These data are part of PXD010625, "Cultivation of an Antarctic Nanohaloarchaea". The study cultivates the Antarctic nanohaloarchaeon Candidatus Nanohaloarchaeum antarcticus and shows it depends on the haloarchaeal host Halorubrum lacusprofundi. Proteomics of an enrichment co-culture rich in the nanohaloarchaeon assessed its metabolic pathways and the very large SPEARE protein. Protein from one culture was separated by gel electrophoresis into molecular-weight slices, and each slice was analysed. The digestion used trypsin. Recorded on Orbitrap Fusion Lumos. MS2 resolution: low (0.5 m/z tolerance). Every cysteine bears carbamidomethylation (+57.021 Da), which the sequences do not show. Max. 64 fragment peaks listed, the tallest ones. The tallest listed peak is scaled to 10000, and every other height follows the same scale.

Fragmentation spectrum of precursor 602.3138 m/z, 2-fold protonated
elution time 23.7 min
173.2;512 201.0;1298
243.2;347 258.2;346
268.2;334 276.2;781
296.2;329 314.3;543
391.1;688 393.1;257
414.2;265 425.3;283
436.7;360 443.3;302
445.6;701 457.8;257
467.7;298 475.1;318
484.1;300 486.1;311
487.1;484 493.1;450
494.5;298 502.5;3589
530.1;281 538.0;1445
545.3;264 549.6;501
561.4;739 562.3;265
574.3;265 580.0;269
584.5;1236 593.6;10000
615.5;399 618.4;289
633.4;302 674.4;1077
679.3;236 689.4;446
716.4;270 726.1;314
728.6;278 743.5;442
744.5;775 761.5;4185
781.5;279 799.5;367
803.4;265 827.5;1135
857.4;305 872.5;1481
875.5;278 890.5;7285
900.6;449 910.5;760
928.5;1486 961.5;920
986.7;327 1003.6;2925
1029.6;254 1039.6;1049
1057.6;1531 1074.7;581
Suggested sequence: EAIESLREEK, 99%
Modifications: none
Chemical formula: C50H86N14O20
Theoretical neutral mass: 1202.6143 Da
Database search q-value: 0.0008
Observed mass: 1202.613 Da
Order not fixed by the main ion series: E9-K10
Marked peaks:
173.2	a2
201.0	b2
258.2	y2-H2O
276.2	y2
296.2	b3-H2O
314.3	b3
425.3	b4-H2O
443.3	b4
502.5	y8^2+
538.0	y9^2+
561.4	y4
562.3	y4 iso1
593.6	p-H2O^2+
674.4	y5
743.5	y6-H2O
744.5	y6-NH3
761.5	y6
781.5	b7-H2O
799.5	b7
872.5	y7-H2O
890.5	y7
910.5	b8-H2O
928.5	b8
1003.6	y8
1039.6	b9-H2O
1057.6	b9 or y9-NH3
1074.7	y9